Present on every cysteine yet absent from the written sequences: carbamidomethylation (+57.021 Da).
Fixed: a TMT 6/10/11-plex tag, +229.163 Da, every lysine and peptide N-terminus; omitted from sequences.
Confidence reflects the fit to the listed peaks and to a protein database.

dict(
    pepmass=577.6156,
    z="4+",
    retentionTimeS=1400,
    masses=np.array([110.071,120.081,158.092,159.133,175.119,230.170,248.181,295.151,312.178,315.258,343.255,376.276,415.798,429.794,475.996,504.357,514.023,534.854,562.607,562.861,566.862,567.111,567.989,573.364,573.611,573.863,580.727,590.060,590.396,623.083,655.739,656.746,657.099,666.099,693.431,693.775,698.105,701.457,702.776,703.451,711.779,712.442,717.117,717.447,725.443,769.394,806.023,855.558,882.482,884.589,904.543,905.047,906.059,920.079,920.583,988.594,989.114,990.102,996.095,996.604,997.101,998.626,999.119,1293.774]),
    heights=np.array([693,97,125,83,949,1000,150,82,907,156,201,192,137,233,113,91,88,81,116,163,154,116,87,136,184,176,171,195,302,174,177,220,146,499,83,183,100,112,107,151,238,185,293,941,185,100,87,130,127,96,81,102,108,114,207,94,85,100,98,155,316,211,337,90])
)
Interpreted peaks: 110.071 imm. H, 158.092 y1-17, 175.119 y1, 230.170 intact tag, 295.151 y2-17, 312.178 y2, 315.258 a1, 343.255 b1, 429.794 b4^2, 475.996 b7^3, 573.364 parent-17^4, 573.611 parent-17^4 isotope, 573.863 parent-17^4 2nd isotope, 590.060 b10^3, 590.396 b10^3 isotope, 623.083 b11^3, 655.739 y13^3, 666.099 b12^3, 711.779 b13^3, 725.443 y10^2, 769.394 y6, 882.482 y7, 884.589 b10^2
Candidates:
#1 ITGKPIKLTQVEHR	99%
Elemental formula: C96[13C]12H186N25[15N]3O26
Calculated monoisotopic mass: 2306.4407 Da
Bonds covered: 8 of 13
Neutral mass: 2306.433 Da

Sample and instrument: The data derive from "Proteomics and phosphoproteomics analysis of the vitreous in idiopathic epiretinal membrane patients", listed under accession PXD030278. The sample was taken from Homo sapiens. The study characterizes the vitreous proteome and phosphoproteome of patients with idiopathic epiretinal membrane, compared with patients with idiopathic macular hole as controls, to find fibrosis-related biomarkers and therapeutic targets. Samples were TMT-labelled and pooled, with parallel reaction monitoring used for verification. Sample conditions: material: vitreous humor. The sample was digested using trypsin. Instrument = Orbitrap Exploris 480; fragmentation = HCD.